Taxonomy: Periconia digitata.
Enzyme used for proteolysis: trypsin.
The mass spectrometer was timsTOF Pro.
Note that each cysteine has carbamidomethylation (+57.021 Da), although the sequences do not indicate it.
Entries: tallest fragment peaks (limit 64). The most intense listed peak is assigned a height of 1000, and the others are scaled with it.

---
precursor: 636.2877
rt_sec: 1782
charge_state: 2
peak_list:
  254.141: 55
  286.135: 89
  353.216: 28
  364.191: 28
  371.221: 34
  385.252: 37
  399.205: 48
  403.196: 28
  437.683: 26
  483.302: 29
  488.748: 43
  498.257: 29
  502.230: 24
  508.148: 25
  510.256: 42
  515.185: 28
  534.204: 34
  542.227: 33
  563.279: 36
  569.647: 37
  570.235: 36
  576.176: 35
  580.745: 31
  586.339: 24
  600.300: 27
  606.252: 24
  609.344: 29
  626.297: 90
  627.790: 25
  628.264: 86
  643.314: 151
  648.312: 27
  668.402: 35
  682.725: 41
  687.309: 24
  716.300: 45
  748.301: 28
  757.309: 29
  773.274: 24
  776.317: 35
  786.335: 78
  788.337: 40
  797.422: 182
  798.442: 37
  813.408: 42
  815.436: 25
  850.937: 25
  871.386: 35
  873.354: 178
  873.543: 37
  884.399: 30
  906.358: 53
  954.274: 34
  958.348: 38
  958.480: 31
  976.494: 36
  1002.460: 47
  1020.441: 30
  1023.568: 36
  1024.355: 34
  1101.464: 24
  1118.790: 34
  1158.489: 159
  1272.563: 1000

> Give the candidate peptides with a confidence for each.
IGDLSCEMIPH 0.99

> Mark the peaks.
b3: 286.135
internal SCEM: 508.148
internal CEMI: 534.204
y9-H2O(2+): 542.227
y5: 626.297
prec-NH3(2+): 627.790
b6-H2O: 628.264
b7-H2O: 757.309
y6: 786.335
y7: 873.354
b8: 906.358
y9: 1101.464
y10: 1158.489

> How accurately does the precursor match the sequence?
Against the calculated m/z of 636.2916, the error is -6.1 ppm.

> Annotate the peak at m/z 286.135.
The m/z 286.135 peak is b3, meaning the first 3 residues (IGD), charge 1+.